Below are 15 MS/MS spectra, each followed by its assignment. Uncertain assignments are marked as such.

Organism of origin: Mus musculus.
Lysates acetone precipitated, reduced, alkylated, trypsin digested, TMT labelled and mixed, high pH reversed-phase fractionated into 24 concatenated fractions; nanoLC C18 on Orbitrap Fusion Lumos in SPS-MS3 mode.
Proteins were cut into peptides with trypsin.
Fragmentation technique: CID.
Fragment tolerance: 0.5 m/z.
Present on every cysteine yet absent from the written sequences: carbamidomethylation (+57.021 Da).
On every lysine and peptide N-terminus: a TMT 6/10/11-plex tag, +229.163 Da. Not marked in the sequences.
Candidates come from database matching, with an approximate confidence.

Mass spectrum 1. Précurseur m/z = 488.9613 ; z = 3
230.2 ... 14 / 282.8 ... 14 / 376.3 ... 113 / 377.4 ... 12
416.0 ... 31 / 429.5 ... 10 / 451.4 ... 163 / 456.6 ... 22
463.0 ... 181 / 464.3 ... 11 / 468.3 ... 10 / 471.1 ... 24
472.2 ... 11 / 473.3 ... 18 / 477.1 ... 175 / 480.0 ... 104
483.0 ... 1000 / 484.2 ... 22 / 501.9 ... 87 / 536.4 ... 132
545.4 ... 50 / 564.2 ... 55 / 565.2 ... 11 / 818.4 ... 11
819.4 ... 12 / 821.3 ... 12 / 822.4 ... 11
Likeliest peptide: GTTLDLATSK (confidence 90%)
Modifications: only the fixed ones
Peak labels: y1 (376.3), y1 iso1 (377.4), b6²⁺ (416.0), b7²⁺ (451.4), y2 (463.0), b3-H2O (471.1), y7-H2O²⁺ (480.0), parent-H2O³⁺ (483.0), b8²⁺ (501.9), b9-H2O²⁺ (536.4), b9²⁺ (545.4), y3 (564.2), y3 iso1 (565.2)

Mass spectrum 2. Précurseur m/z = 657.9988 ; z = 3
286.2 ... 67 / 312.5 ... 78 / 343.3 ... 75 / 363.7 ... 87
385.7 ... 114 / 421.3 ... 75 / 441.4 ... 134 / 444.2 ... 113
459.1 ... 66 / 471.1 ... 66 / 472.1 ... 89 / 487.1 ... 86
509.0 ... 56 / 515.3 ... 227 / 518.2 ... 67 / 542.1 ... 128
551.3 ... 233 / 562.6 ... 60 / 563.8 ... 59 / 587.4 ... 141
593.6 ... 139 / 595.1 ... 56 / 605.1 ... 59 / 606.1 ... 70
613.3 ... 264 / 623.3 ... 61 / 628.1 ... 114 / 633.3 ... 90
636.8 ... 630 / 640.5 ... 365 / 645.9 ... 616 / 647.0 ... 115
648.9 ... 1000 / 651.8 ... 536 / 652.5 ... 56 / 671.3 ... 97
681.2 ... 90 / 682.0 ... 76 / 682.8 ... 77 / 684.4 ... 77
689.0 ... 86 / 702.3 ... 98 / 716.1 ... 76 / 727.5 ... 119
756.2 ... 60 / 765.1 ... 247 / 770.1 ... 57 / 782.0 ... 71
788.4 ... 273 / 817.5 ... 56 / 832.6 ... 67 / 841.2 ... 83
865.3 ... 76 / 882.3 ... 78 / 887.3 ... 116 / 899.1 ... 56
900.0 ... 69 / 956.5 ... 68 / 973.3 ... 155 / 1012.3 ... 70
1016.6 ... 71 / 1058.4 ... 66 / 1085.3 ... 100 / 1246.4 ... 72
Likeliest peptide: DGLSSVVEDDLATEHR (confidence 99%)
Modifications: only the fixed ones
Peak labels: y6²⁺ (363.7), y7²⁺ (421.3), y3 (441.4), b7²⁺ (444.2), b8²⁺ (509.0), b3 (515.3), y4 (542.1), y5 (613.3), y11-H2O²⁺ (633.3), parent-H2O³⁺ (651.8), b5-H2O or b11-H2O²⁺ (671.3), b12²⁺ (716.1), b6 (788.4), y7 (841.2), b7 (887.3), y8 (956.5), b8 (1016.6), y9 (1085.3), b10 (1246.4)

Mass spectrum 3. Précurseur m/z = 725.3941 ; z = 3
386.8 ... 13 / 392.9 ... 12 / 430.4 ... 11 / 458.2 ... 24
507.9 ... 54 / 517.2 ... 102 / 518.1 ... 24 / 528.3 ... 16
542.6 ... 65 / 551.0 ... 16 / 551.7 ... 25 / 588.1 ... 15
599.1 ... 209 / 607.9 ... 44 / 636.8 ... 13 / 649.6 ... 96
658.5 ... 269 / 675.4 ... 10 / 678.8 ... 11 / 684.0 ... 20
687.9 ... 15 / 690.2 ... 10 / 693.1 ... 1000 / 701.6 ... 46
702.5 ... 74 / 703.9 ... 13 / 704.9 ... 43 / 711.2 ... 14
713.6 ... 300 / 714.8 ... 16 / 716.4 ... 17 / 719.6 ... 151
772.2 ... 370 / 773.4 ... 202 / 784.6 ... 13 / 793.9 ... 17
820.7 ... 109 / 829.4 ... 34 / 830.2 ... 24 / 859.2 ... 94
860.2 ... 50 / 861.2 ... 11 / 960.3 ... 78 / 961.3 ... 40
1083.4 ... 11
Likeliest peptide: LAIQEMVSLTSPSAPASSR (confidence 90%)
Modifications: only the fixed ones
Peak labels: y5 (517.2), y5 iso1 (518.1), b9-H2O²⁺ or b9-NH3²⁺ (599.1), b9²⁺ (607.9), b10-H2O²⁺ (649.6), b10²⁺ (658.5), b11-H2O²⁺ (693.1), b11²⁺ (701.6), parent-H2O³⁺ (719.6), y8 (772.2), y8 iso1 (773.4), b14²⁺ (829.4), y9 (859.2), y9 iso1 (860.2), y10 (960.3), y10 iso1 (961.3)

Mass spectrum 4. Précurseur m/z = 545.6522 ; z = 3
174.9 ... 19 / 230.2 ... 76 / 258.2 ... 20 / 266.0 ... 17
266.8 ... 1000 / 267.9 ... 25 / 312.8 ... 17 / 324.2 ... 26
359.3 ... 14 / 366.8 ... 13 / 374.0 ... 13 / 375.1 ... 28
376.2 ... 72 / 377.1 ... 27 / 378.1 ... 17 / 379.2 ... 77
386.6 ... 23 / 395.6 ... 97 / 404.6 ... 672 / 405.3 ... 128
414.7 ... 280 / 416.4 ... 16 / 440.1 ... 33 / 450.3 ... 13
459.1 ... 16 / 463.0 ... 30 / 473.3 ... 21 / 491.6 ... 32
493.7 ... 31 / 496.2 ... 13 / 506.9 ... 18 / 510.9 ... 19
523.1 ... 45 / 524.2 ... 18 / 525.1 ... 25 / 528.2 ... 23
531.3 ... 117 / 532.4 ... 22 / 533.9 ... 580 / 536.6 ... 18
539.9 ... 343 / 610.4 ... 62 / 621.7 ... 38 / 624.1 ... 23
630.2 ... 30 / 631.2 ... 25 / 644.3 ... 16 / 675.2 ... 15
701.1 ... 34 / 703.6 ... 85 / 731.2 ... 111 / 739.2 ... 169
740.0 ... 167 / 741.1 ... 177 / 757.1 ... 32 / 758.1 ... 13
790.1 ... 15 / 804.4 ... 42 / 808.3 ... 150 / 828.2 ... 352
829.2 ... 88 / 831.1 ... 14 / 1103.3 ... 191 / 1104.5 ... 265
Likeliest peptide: WTWTIADKR (confidence 99%)
Modifications: only the fixed ones
Peak labels: y2²⁺ (266.8), y3²⁺ (324.2), parent-H2O³⁺ (539.9), y8²⁺ (610.4), y3-NH3 (630.2), b8²⁺ (731.2), b4 (804.4)

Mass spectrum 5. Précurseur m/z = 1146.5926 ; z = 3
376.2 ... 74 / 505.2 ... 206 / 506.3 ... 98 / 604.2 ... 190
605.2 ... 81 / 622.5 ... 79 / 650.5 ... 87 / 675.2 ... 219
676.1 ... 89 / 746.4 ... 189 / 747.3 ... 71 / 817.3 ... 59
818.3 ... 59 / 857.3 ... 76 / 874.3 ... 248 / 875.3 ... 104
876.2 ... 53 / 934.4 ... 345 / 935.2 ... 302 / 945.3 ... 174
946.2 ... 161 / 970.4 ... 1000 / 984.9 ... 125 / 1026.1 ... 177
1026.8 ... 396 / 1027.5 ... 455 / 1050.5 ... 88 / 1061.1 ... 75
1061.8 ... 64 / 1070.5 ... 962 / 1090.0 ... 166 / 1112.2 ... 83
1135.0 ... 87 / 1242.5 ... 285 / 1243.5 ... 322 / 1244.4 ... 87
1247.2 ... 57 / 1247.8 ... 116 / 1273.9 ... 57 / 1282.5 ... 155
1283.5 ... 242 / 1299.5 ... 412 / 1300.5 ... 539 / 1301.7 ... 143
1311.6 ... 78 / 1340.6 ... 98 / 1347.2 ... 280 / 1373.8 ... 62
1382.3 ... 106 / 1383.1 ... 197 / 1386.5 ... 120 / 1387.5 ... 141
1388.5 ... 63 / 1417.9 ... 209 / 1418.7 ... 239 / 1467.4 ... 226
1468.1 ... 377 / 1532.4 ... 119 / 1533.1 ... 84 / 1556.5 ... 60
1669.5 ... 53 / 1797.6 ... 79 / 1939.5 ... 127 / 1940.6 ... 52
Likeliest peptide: MTTFQDSELSGELQAALSGPAEAGAAAVEK (confidence 99%)
Modifications: only the fixed ones
Peak labels: y1 (376.2), y2 (505.2), y3 (604.2), y3 iso1 (605.2), y12²⁺ (650.5), y4 (675.2), y4 iso1 (676.1), y5 (746.4), y5 iso1 (747.3), y6 (817.3), y7-NH3 (857.3), y7 (874.3), y7 iso1 (875.3), b15²⁺ (934.4), y8 (945.3), b16²⁺ (970.4), b17²⁺ (1026.8), b18-H2O²⁺ (1061.1), b18²⁺ (1070.5), y22²⁺ (1135.0), y11 (1242.5), y24²⁺ (1243.5), b22²⁺ (1247.2), y12 (1299.5), y25²⁺ (1300.5), b26²⁺ (1382.3), y13 (1386.5), b27²⁺ (1417.9), b28²⁺ (1467.4)

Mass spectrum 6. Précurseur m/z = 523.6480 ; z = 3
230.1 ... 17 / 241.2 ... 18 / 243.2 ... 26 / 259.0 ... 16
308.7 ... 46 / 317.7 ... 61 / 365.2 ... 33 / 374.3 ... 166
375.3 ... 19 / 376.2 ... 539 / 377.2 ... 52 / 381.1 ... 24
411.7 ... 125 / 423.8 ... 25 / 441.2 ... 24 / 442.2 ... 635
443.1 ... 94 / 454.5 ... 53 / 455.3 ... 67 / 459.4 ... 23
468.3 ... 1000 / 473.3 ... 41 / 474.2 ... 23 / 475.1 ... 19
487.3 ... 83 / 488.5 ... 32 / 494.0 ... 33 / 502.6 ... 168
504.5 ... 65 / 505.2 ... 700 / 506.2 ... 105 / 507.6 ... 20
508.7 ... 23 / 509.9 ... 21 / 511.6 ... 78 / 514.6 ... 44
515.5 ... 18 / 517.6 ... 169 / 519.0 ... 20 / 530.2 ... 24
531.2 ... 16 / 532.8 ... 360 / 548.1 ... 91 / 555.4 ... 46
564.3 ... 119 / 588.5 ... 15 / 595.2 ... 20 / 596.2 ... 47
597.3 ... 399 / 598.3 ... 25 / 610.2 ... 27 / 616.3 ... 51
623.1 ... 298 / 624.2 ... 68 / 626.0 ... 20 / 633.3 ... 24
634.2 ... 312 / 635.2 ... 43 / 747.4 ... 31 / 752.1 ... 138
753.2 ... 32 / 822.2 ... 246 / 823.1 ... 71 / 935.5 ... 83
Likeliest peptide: LVPGPELEEK (confidence 99%)
Modifications: only the fixed ones
Peak labels: y3²⁺ (317.7), y4²⁺ (374.3), y1 (376.2), y1 iso1 (377.2), b6²⁺ (411.7), b2 (442.2), b2 iso1 (443.1), b7²⁺ (468.3), y6²⁺ (487.3), y2 (505.2), y2 iso1 (506.2), parent-H2O³⁺ (517.6), b8²⁺ (532.8), y8²⁺ (564.3), b9²⁺ (597.3), y3-H2O (616.3), y3 (634.2), y3 iso1 (635.2), y4 (747.4), b7 (935.5)

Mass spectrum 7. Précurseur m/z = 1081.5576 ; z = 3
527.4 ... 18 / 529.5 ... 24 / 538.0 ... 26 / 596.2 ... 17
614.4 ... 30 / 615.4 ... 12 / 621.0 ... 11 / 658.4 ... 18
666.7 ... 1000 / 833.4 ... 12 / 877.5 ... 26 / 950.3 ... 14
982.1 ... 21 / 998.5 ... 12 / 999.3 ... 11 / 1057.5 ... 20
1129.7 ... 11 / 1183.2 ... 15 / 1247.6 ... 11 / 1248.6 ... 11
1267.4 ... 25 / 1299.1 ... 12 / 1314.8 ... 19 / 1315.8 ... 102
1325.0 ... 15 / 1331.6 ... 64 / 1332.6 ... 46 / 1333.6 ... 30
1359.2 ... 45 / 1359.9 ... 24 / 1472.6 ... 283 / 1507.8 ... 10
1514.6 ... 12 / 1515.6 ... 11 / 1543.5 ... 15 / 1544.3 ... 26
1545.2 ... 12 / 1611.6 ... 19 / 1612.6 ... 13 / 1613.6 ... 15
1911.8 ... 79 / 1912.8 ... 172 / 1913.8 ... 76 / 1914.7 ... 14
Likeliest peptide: APESPPAAEPAPAVGPAGDPCPPRQPQPVR (confidence 90%)
Modifications: only the fixed ones
Peak labels: y9²⁺ (538.0), b4 (614.4), b4 iso1 (615.4), y11²⁺ (666.7), y9-NH3 (1057.5), y11 (1331.6), y11 iso1 (1332.6), y27²⁺ (1359.2), b19 (1911.8)

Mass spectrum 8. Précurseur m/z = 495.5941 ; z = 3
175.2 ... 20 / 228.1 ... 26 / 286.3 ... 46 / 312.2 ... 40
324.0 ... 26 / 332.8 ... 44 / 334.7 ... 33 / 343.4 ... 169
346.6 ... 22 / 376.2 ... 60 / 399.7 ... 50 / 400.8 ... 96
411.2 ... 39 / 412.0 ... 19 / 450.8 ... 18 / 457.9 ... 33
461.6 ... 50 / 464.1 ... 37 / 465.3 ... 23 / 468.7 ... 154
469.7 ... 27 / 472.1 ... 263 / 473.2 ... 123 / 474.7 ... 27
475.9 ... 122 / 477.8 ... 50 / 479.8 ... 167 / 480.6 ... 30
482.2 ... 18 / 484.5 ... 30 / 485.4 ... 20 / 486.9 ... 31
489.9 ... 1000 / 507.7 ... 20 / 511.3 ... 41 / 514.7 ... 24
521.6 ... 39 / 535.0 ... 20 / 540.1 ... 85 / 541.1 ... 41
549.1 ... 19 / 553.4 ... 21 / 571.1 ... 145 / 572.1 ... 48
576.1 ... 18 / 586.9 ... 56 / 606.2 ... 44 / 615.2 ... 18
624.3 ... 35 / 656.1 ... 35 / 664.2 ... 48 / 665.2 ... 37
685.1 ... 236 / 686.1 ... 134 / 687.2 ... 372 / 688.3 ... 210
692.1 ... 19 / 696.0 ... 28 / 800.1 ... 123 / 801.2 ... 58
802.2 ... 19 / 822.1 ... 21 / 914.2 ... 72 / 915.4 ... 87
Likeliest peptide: YFFINVCHR (confidence 99%)
Modifications: only the fixed ones
Peak labels: y5²⁺ (343.4), b4²⁺ (400.8), y3 (472.1), b2 (540.1), b2 iso1 (541.1), y4 (571.1), y4 iso1 (572.1), y5 (685.1), y5 iso1 (686.1), b3 (687.2), b3 iso1 (688.3), b4 (800.1), b4 iso1 (801.2)

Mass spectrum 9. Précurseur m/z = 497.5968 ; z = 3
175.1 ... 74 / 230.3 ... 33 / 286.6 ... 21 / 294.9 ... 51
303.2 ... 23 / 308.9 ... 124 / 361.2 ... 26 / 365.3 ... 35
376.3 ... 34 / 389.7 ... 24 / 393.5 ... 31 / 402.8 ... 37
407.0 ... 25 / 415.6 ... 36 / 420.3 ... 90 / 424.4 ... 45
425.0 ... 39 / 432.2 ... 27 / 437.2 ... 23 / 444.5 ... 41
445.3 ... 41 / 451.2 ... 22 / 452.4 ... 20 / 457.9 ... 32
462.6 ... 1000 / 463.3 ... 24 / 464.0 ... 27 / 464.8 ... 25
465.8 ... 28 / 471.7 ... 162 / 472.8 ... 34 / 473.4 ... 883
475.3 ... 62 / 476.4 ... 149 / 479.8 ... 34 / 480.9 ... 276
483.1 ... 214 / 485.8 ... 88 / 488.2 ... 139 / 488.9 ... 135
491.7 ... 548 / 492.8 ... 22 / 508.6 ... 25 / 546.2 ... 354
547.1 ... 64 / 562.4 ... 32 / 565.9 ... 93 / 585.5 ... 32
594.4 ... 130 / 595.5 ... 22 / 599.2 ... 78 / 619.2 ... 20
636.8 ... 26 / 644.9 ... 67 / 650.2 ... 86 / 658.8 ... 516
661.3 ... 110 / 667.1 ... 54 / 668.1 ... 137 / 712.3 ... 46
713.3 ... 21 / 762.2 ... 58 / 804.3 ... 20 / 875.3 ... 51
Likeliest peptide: RTELTDANGER (confidence 99%)
Modifications: only the fixed ones
Peak labels: y1 (175.1), b3²⁺ (308.9), y3 (361.2), b6²⁺ (473.4), y4 (475.3), parent-H2O³⁺ (491.7), y5 (546.2), y5 iso1 (547.1), b8²⁺ (565.9), b9²⁺ (594.4), b10-H2O²⁺ or b10-NH3²⁺ (650.2), b10²⁺ (658.8), y6 (661.3), y7 (762.2), y8 (875.3)

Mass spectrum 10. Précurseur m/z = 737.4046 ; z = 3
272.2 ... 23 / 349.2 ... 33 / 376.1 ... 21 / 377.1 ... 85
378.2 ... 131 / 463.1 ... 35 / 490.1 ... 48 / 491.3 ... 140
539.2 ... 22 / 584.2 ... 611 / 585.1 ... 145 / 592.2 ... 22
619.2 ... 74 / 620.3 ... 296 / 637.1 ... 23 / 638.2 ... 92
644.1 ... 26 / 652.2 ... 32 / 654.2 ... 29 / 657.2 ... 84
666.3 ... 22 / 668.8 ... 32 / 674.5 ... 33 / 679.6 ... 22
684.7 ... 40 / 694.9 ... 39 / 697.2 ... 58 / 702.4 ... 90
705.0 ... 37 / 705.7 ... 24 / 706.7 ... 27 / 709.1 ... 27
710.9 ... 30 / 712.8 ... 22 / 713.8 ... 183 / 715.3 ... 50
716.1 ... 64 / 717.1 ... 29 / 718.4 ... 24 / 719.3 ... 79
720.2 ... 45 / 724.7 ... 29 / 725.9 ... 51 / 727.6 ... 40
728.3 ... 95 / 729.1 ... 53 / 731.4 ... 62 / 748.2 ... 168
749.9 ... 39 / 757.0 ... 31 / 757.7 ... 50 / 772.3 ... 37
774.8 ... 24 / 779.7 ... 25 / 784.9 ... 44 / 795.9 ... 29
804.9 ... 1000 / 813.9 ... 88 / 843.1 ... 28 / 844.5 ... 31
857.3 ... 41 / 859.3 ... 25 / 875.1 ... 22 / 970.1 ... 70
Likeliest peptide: GDSVALAVQNELSIPQSPR (confidence 90%)
Modifications: only the fixed ones
Peak labels: y2 (272.2), y5 (584.2), y5 iso1 (585.1), b11²⁺ (657.2), b12²⁺ (713.8), b6 (772.3), b14-H2O²⁺ (804.9), b14²⁺ (813.9)

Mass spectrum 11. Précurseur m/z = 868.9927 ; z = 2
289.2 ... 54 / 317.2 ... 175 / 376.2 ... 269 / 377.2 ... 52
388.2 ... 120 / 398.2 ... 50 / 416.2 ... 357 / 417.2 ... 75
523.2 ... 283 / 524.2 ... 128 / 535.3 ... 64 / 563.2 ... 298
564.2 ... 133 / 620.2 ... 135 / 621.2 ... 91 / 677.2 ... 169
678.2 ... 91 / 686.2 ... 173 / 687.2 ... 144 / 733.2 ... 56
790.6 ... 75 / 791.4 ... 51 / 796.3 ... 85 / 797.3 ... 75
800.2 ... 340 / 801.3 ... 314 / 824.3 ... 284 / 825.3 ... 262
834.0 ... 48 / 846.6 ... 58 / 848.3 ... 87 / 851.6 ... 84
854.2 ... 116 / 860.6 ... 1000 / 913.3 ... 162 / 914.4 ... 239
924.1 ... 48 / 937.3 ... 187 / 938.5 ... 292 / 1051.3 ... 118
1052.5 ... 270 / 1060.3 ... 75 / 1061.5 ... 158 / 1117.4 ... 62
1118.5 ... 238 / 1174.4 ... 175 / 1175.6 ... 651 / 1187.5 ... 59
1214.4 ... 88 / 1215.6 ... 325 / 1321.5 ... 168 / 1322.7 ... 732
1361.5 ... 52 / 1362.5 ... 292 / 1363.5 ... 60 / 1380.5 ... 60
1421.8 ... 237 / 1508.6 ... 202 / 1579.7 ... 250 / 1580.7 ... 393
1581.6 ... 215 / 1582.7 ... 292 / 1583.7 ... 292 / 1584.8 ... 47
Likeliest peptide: SVFGGFINYFK (confidence 99%)
Modifications: only the fixed ones
Peak labels: a1 (289.2), b1 (317.2), y1 (376.2), y1 iso1 (377.2), a2 (388.2), b2-H2O (398.2), b2 (416.2), b2 iso1 (417.2), y2 (523.2), y2 iso1 (524.2), a3 (535.3), b3 (563.2), b3 iso1 (564.2), b4 (620.2), b5 (677.2), b5 iso1 (678.2), y3 (686.2), y4 (800.2), b6 (824.3), y5 (913.3), b7 (937.3), b8 (1051.3), y6 (1060.3), y7 (1117.4), y8 (1174.4), b9 (1214.4), y9 (1321.5), b10 (1361.5)

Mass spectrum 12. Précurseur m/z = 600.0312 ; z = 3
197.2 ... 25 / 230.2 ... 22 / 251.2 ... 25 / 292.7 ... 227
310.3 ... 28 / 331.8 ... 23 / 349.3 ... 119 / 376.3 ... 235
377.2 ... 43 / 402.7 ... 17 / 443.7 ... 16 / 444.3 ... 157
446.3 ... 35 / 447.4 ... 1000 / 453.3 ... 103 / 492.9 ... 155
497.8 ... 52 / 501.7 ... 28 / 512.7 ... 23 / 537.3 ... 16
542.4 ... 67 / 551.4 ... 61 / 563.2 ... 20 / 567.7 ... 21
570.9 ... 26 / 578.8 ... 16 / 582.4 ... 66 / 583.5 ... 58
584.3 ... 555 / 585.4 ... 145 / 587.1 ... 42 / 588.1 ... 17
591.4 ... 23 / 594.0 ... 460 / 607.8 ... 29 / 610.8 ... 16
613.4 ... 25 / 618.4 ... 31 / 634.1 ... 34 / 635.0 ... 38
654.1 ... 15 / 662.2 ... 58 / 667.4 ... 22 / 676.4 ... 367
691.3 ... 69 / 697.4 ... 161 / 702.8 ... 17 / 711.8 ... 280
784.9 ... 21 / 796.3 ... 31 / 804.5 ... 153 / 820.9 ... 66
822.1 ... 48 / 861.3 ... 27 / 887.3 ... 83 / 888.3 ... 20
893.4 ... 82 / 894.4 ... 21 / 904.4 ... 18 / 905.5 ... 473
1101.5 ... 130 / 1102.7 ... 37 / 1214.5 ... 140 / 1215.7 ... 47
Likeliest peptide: FWAGLTPVLHAK (confidence 99%)
Modifications: only the fixed ones
Peak labels: y3²⁺ (292.7), y4²⁺ or a1 (349.3), y1 (376.3), b6-H2O²⁺ (444.3), y2 or y6²⁺ (447.4), b6²⁺ (453.3), b7-H2O²⁺ (492.9), y7²⁺ (497.8), b7²⁺ (501.7), b8-H2O²⁺ (542.4), b8²⁺ (551.4), b2 (563.2), y3 (584.3), y3 iso1 (585.4), parent-H2O³⁺ (594.0), b9²⁺ (607.8), y10²⁺ (618.4), b3 (634.1), b10²⁺ (676.4), b4 (691.3), y4 (697.4), b11²⁺ or y11²⁺ (711.8), y5 (796.3), b5 (804.5), y6 (893.4), y6 iso1 (894.4), b6 (905.5), b8 (1101.5), b9 (1214.5), b9 iso1 (1215.7)

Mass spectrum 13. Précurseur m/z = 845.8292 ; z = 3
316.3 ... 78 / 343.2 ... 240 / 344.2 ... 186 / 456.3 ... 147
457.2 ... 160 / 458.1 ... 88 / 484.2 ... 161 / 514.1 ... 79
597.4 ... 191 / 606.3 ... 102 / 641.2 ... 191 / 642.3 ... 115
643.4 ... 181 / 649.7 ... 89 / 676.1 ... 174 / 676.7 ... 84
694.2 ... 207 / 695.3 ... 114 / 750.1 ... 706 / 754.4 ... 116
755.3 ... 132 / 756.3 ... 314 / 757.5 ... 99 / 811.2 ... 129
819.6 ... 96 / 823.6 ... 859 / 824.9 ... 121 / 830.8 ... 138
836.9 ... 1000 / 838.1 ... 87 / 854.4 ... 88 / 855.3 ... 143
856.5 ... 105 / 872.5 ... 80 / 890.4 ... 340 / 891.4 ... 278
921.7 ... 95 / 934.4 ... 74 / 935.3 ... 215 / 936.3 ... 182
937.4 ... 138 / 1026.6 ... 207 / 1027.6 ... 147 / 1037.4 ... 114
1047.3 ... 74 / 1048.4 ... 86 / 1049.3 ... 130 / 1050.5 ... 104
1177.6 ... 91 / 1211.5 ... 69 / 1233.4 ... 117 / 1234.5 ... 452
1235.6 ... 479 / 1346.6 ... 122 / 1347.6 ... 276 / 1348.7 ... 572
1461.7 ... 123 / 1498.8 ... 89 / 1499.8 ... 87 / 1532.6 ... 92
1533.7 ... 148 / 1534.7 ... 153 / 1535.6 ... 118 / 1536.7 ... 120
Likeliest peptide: NLAVEQLTLSAEFPVPLPVLR (confidence 90%)
Modifications: only the fixed ones
Peak labels: a1 (316.3), b2 (457.2), y4 (484.2), y5 (597.4), b10²⁺ (649.7), y6 (694.2), y6 iso1 (695.3), b12²⁺ (750.1), b5 (756.3), b5 iso1 (757.5), b13²⁺ (823.6), y16²⁺ or y8 (890.4), b15²⁺ (921.7), b17²⁺ (1026.6), b9 (1211.5), b12 (1498.8), b12 iso1 (1499.8)

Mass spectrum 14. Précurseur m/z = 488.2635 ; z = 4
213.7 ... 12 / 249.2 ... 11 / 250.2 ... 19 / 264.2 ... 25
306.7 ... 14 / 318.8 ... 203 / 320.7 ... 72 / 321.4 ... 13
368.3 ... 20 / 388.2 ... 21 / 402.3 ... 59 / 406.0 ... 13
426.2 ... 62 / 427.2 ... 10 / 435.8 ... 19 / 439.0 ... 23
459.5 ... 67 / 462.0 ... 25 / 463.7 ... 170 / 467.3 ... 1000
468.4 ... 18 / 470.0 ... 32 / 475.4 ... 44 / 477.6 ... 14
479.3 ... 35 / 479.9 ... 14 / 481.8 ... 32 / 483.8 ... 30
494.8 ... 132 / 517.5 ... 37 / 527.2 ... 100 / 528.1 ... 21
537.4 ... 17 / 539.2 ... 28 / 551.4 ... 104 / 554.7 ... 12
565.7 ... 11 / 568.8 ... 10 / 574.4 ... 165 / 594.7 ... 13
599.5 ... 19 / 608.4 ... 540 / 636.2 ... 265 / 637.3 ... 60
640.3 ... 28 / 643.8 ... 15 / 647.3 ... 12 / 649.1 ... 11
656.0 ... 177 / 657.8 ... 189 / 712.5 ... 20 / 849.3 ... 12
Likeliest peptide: CHLYNALNVPLHNR (confidence 99%)
Modifications: only the fixed ones
Peak labels: b2²⁺ (264.2), y5²⁺ (318.8), b3²⁺ (320.7), b4²⁺ (402.3), y3 (426.2), y3 iso1 (427.2), y8²⁺ (481.8), b6²⁺ (494.8), y9²⁺ (517.5), b2 (527.2), b2 iso1 (528.1), y4 (539.2), b7²⁺ (551.4), y10²⁺ (574.4), b8²⁺ (608.4), y5 (636.2), y5 iso1 (637.3), b3 (640.3), y11²⁺ (656.0), b9²⁺ (657.8), y12²⁺ (712.5)

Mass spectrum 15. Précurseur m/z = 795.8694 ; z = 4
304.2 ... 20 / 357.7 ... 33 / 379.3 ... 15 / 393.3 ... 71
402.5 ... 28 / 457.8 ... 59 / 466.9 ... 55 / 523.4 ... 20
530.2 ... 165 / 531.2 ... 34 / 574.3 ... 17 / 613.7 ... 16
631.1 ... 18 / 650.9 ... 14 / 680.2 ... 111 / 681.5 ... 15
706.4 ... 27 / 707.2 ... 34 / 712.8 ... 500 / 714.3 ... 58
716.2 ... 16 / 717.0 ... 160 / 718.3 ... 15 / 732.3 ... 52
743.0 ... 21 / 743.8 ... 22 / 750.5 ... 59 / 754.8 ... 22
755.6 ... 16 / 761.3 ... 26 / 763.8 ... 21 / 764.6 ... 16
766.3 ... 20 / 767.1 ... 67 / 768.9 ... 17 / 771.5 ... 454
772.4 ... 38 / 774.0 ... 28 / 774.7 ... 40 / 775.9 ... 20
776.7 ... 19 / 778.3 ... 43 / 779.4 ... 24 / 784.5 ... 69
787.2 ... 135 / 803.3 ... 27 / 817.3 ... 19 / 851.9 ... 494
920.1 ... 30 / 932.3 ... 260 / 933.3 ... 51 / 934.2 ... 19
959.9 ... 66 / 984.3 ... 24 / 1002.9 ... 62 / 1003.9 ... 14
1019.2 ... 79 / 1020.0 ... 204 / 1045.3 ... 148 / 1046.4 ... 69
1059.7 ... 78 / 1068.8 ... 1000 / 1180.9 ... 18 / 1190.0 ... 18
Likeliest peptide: SQEGTAEIPAECQEEHS(+79.97)KTPEER (confidence 50%); or SQEGTAEIPAECQEEHSKT(+79.97)PEER (confidence 45%)
Peak labels (best match): y4 (530.2), y4 iso1 (531.2), y15-H3PO4³⁺ or y14³⁺ (680.2), y15³⁺ (712.8), b5-H2O (714.3), b5 (732.3), parent-H3PO4⁴⁺ (771.5), b6 (803.3), b19-H3PO4³⁺ (851.9), y12²⁺ (920.1), b7 (932.3), b7 iso1 (933.3), y13²⁺ (984.3), y14²⁺ (1020.0), b8 (1045.3), b8 iso1 (1046.4), y15²⁺ (1068.8)